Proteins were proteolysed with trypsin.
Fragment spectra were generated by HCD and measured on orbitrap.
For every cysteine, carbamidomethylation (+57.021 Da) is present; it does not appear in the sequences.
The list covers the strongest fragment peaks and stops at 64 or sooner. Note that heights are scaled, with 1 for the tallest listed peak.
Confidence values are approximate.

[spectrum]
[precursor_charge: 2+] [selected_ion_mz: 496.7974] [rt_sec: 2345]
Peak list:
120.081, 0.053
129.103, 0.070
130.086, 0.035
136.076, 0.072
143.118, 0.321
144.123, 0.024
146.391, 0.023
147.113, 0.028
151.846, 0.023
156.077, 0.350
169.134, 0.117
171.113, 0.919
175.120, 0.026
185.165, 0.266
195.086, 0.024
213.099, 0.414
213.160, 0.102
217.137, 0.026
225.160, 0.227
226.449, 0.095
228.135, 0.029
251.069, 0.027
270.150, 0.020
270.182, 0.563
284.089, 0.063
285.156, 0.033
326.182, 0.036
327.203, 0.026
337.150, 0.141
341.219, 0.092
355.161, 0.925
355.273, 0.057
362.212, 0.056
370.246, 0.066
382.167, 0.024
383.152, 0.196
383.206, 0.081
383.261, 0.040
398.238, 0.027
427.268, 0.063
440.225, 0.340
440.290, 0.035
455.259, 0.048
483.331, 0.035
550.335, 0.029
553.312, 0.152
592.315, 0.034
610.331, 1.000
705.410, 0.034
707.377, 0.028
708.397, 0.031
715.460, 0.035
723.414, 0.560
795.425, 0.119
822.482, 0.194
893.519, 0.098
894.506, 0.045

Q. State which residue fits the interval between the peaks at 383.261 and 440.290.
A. The separation is 57.029, consistent with glycine (G) at residue mass 57.021.

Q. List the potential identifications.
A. VAVIGLGGLGH [near certain]

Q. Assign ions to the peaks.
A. 156.077 = y1+ | 213.099 = y2+ | 326.182 = y3+ | 383.206 = y4+ | 440.225 = y5+ | 553.312 = y6+ | 610.331 = y7+ | 723.414 = y8+ | 362.212 = y8++ | 822.482 = y9+ | 893.519 = y10+ | 171.113 = b2+ | 270.182 = b3+ | 383.261 = b4+ | 440.290 = b5+ | 195.086 = y2-H2O+ | 143.118 = a2+ | 355.273 = a4+ | 185.165 = internal VI-CO | 213.160 = internal VI | 228.135 = internal GLG | 285.156 = internal GLGG | 341.219 = internal AVIG | 144.123 = a2+ M+1

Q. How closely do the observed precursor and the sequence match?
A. The theoretical value, m/z 496.7980, yields a relative error of -1.2 ppm.

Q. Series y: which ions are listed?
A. y1, y2, y3, y4, y5, y6, y7, y8, y9 and y10.

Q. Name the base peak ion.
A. For m/z 610.331, the assignment is y7+: the last 7 residues (GLGGLGH), charge 1+.